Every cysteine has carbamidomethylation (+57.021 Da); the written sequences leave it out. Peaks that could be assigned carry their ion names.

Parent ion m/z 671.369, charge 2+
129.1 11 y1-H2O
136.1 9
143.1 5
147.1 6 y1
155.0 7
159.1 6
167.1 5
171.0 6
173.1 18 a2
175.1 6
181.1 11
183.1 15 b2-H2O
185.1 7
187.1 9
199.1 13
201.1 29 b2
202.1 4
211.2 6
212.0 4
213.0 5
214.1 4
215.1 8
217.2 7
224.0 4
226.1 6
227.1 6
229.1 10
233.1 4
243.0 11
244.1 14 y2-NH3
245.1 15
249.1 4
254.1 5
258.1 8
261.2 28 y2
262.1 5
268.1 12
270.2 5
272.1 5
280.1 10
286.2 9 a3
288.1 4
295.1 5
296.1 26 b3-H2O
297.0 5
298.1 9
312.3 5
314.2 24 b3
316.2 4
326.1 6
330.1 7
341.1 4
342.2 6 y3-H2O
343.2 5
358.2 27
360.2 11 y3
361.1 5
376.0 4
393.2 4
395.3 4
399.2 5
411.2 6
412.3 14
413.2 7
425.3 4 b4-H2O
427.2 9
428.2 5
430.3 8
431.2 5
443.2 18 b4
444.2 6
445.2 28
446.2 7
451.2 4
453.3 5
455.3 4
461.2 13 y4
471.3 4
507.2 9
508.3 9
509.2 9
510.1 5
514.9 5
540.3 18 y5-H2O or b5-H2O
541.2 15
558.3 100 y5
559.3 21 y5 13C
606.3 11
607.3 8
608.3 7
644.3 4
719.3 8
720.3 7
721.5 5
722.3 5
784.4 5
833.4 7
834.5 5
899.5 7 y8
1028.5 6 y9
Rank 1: (ac)-ASLEDLIPTVNK
Certainty: 99%
Modified residues: acetylation on the N-terminus | Molecular formula: C59H100N14O21 | Theoretical neutral mass: 1340.7187 Da | Matched intensity: 40% | Observed mass: 1340.723 Da

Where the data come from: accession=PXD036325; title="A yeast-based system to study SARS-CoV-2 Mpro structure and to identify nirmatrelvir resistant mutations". The study's record names Saccharomyces cerevisiae and Caenorhabditis elegans. Sample details: strain: BY4741 pdr5 deletion; material: whole-cell lysate; medium: SC-Ura with 2% galactose; time: 6 h galactose induction. Spectrometer: Orbitrap Fusion Lumos. The fragment scans are low resolution (about ±0.5 m/z).